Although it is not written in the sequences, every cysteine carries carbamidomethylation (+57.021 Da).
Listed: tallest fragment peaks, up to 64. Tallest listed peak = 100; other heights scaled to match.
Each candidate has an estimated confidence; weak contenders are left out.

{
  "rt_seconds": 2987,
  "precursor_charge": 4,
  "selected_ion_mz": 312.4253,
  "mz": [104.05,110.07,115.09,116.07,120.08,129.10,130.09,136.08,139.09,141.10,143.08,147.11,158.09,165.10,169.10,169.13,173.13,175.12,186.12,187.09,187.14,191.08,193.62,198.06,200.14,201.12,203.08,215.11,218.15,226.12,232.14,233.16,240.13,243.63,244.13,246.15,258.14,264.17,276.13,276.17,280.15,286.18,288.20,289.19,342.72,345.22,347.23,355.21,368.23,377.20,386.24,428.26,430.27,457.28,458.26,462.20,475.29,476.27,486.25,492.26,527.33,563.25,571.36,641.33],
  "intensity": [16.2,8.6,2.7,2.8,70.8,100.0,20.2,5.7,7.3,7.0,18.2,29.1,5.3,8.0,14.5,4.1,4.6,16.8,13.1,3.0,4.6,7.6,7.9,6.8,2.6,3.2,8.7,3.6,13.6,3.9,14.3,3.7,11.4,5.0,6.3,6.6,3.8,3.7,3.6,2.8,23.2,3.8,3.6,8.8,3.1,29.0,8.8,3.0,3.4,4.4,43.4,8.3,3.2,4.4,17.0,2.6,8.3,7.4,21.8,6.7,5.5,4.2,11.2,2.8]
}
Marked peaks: 147.11 y1 +K, 218.15 y2 +A, 289.19 y3 +A, 386.24 y4 +P, 193.62 y4(2+), 571.36 y6 +GK, 286.18 y6(2+), 342.72 y7(2+) +L, 462.20 b4, 563.25 b5 +T, 129.10 y1-H2O, 130.09 y1-NH3, 200.14 y2-H2O, 201.12 y2-NH3, 368.23 y4-H2O, 191.08 a2, 240.13 internal-PAA, 458.26 internal-KDTL, 104.05 imm(M)
Likeliest peptide: SMKDTLGKPAAK
Assignment confidence: 99%
Alternatives: -
Chemical formula: C53H95N15O17S; Monoisotopic mass: 1245.6751 Da; Precursor error: -2.4 ppm; Source protein: Protein O-glucosyltransferase 1 (POGLUT1, Q8NBL1); Location: 244-255; Observed mass: 1245.672 Da; Order taken from the database: S1-D4, G7-K8

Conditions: The biological material was derived from Homo sapiens. Sample conditions: material: cell line; strain: PEO4. Protease: trypsin. Ion dissociation was performed by HCD.